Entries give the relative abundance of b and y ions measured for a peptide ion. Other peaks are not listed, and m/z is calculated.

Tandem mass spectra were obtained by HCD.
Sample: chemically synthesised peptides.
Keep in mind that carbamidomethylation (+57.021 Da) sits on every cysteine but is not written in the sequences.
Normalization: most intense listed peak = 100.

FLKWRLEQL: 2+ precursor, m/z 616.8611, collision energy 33
132.102,7.00 = y1+
260.160,5.00 = y2+
261.160,14.00 = b2+
389.255,6.00 = b3+
486.785,47.00 = y7++
487.285,12.00 = b7++
543.327,11.00 = y8++
551.314,7.00 = b8++
575.334,6.00 = b4+
658.388,11.00 = y5+
844.468,85.99 = y6+
972.562,100.00 = y7+
973.562,52.00 = b7+
1085.647,10.00 = y8+
1101.620,5.00 = b8+

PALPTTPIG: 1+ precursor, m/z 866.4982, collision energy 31
169.097,35.01 = b2+
189.123,7.00 = y2+
282.181,54.00 = b3+
286.176,100.00 = y3+
379.234,12.00 = b4+
387.224,32.01 = y4+
480.282,10.00 = b5+
581.329,48.00 = b6+
585.324,85.99 = y6+
678.382,5.00 = b7+
698.408,21.00 = y7+
791.466,8.00 = b8+

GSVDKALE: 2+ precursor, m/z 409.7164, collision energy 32
145.061,34.01 = b2+
148.060,79.98 = y1+
244.129,37.99 = b3+
261.145,16.00 = y2+
332.182,5.00 = y3+
337.690,6.00 = y6++
460.277,22.00 = y4+
487.251,6.00 = b5+
558.288,38.99 = b6+
575.304,100.00 = y5+
671.372,8.00 = b7+
674.372,28.00 = y6+

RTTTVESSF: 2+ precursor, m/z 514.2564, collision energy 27
166.086,89.99 = y1+
253.118,58.01 = y2+
280.164,3.00 = b5++
340.150,11.00 = y3+
344.685,12.00 = b6++
359.204,2.00 = b3+
388.201,4.00 = b7++
460.251,14.00 = b4+
469.193,4.00 = y4+
559.320,58.98 = b5+
688.362,100.00 = b6+
775.394,72.02 = b7+
862.427,95.02 = b8+

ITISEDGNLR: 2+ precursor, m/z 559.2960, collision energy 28
175.119,2.00 = y1+
215.139,42.99 = b2+
288.203,1.00 = y2+
328.223,1.00 = b3+
395.688,2.00 = y7++
415.255,3.00 = b4+
452.230,16.00 = y8++
459.267,12.00 = y4+
502.754,4.00 = y9++
574.294,18.01 = y5+
703.337,25.00 = y6+
790.369,100.00 = y7+
903.453,71.00 = y8+
1004.501,22.00 = y9+

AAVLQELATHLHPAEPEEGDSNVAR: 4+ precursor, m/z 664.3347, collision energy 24
143.081,36.01 = b2+
175.119,11.00 = y1+
230.137,1.00 = y4++
242.150,52.00 = b3+
246.156,42.99 = y2+
273.653,9.00 = y5++
331.167,6.00 = y6++
345.224,29.00 = y3+
355.234,12.00 = b4+
359.678,7.00 = y7++
424.199,10.00 = y8++
459.267,36.01 = y4+
483.293,4.00 = b5+
527.951,3.00 = b15+++
537.247,28.00 = y10++
546.299,58.98 = y5+
560.302,6.00 = b16+++
603.316,7.00 = b17+++
612.335,3.00 = b6+
620.294,2.00 = y17+++
642.857,9.00 = b12++
643.973,1.00 = y18+++
646.330,7.00 = b18+++
661.326,38.99 = y6+
665.337,5.00 = b19+++
681.668,2.00 = y19+++
685.813,12.00 = y13++
691.383,2.00 = b13++
703.680,3.00 = b20+++
718.348,100.00 = y7+
724.682,5.00 = y20+++
725.419,3.00 = b7+
726.902,8.00 = b14++
732.690,4.00 = b21+++
767.368,14.00 = y21+++
791.423,93.99 = b15++
796.456,2.00 = b8+
803.728,3.00 = b23+++
805.063,39.99 = y22+++
810.884,2.00 = y15++
838.086,33.01 = y23+++
839.949,6.00 = b16++
847.390,52.00 = y8+
861.765,5.00 = y24+++
879.414,1.00 = y16++
904.471,99.02 = b17++
929.938,4.00 = y17++
965.456,3.00 = y18++
968.992,33.01 = b18++
976.433,5.00 = y9+
997.503,10.00 = b19++
1021.998,3.00 = y19++
1055.016,14.00 = b20++
1073.486,7.00 = y10+
1086.519,3.00 = y20++
1098.532,2.00 = b21++
1147.647,2.00 = b11+
1155.553,5.00 = b22++
1202.528,1.00 = y11+
1284.706,11.00 = b12+
1581.838,2.00 = b15+

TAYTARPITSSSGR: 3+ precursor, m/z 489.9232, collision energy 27
173.092,14.00 = b2+
336.155,1.00 = b3+
406.204,1.00 = y4+
480.765,2.00 = y9++
493.237,2.00 = y5+
516.283,11.00 = y10++
566.807,35.01 = y11++
594.284,2.00 = y6+
648.339,100.00 = y12++
683.857,11.00 = y13++
804.421,2.00 = y8+

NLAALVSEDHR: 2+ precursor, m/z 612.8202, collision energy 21
228.134,85.69 = b2+
299.171,71.44 = b3+
312.178,28.56 = y2+
370.208,71.44 = b4+
483.293,42.85 = b5+
499.257,85.69 = y9++
556.247,14.28 = y4+
582.361,42.85 = b6+
643.279,100.00 = y5+
742.348,85.69 = y6+
855.432,71.44 = y7+
926.469,71.44 = y8+
997.506,71.44 = y9+

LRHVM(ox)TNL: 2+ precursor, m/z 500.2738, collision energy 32
132.102,11.94 = y1+
246.145,17.91 = y2+
253.664,17.91 = b4++
270.192,26.86 = b2+
327.181,100.00 = b5++
347.193,7.46 = y3+
377.705,28.37 = b6++
407.251,44.78 = b3+
434.727,32.84 = b7++
506.320,76.12 = b4+
653.355,37.30 = b5+
754.403,11.94 = b6+
868.446,14.93 = b7+

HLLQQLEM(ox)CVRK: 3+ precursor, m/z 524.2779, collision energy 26
147.113,7.00 = y1+
246.650,10.00 = b4++
251.150,50.98 = b2+
303.214,7.00 = y2+
310.679,22.00 = b5++
355.178,18.99 = y5++
364.234,11.00 = b3+
367.221,11.00 = b6++
402.282,5.00 = y3+
419.699,10.00 = y6++
431.743,5.00 = b7++
476.241,9.00 = y7++
492.293,31.01 = b4+
505.260,5.00 = b8++
540.270,9.00 = y8++
562.313,21.00 = y4+
604.300,16.00 = y9++
620.352,68.02 = b5+
660.842,100.00 = y10++
709.348,36.01 = y5+
712.860,8.00 = b11++
717.384,56.01 = y11++
733.436,22.00 = b6+
838.391,42.99 = y6+
862.478,13.00 = b7+
951.475,14.00 = y7+
1079.534,3.00 = y8+

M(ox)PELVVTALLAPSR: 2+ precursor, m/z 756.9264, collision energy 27
175.119,18.99 = y1+
245.095,20.00 = b2+
359.204,27.00 = y3+
374.138,24.00 = b3+
430.241,42.99 = y4+
487.222,34.01 = b4+
543.325,10.00 = y5+
586.291,40.99 = b5+
656.409,11.00 = y6+
685.359,22.00 = b6+
727.446,32.01 = y7+
828.494,56.98 = y8+
927.562,100.00 = y9+
970.528,8.00 = b9+
1026.631,60.01 = y10+
1139.715,29.00 = y11+
1268.757,8.00 = y12+

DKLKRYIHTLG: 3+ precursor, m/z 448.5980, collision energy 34
189.123,34.01 = y2+
244.129,12.00 = b2+
290.171,5.00 = y3+
357.213,7.00 = b3+
427.230,3.00 = y4+
459.282,3.00 = b7++
494.290,8.00 = y8++
527.811,100.00 = b8++
550.832,15.00 = y9++
578.335,41.99 = b9++
641.409,2.00 = b5+
804.473,2.00 = b6+
917.557,5.00 = b7+
987.573,1.00 = y8+

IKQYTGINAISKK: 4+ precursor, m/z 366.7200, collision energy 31
147.113,33.01 = y1+
181.624,2.00 = y3++
238.166,4.00 = y4++
242.186,11.00 = b2+
273.684,4.00 = y5++
275.208,20.00 = y2+
317.682,2.00 = b5++
330.706,14.00 = y6++
362.240,100.00 = y3+
370.245,13.00 = b3+
387.248,7.00 = y7++
415.758,22.00 = y8++
439.922,1.00 = b12+++
459.756,3.00 = b8++
466.282,8.00 = y9++
475.324,42.99 = y4+
495.274,1.00 = b9++
533.308,5.00 = b4+
546.361,36.01 = y5+
595.332,1.00 = b11++
660.404,60.99 = y6+
691.377,18.01 = b6+
773.488,2.00 = y7+
804.461,5.00 = b7+
830.509,4.00 = y8+
918.504,3.00 = b8+